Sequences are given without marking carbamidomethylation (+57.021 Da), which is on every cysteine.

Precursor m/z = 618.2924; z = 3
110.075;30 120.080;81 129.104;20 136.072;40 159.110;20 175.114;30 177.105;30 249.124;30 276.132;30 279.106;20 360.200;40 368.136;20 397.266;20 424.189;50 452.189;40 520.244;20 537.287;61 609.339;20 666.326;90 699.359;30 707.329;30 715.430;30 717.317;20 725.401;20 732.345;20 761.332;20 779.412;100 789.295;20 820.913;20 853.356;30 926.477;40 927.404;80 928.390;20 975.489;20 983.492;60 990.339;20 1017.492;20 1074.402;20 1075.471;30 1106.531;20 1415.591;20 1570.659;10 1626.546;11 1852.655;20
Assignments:
m/z 537.287: y4
m/z 666.326: y5 +E
m/z 779.412: y6 +I
m/z 926.477: y7 +F
m/z 983.492: y8 +G
m/z 424.189: b4
m/z 707.329: b7 +PEG
m/z 927.404: b9 +YG
m/z 732.345: b13 2+
m/z 520.244: y4-NH3
m/z 853.356: b8-NH3
m/z 110.075: imm H
m/z 120.080: imm F
Match: HTGQPEGYGFIEFQSR
P(correct): 0.90
Alternatives: none
Mods: none
Formula: C83H117N23O26
Calculated monoisotopic mass: 1851.8540 Da
Precursor error: +0.7 ppm
Matched intensity: 49%
Bonds covered: 8 of 15
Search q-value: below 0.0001
Neutral mass: 1851.855 Da
Stretches of unproven order: H1-Q4, P5-G7, Q14-R16

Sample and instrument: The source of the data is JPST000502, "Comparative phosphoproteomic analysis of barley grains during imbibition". The study asks how after-ripening, which reduces grain dormancy, changes phosphosignaling in barley embryos during water imbibition. Freshly harvested and after-ripened half-grains were imbibed for 0, 1, 3 and 10 h, and the phosphoproteomes of the dissected embryos were compared. The sample: organism: Hordeum vulgare; strain: Golden Promise; material: embryo; extract: phosphopeptide enrichment (HAMMOC, titania). Proteins were cut into peptides with trypsin. Measurements were performed with TripleTOF 5600 as the instrument.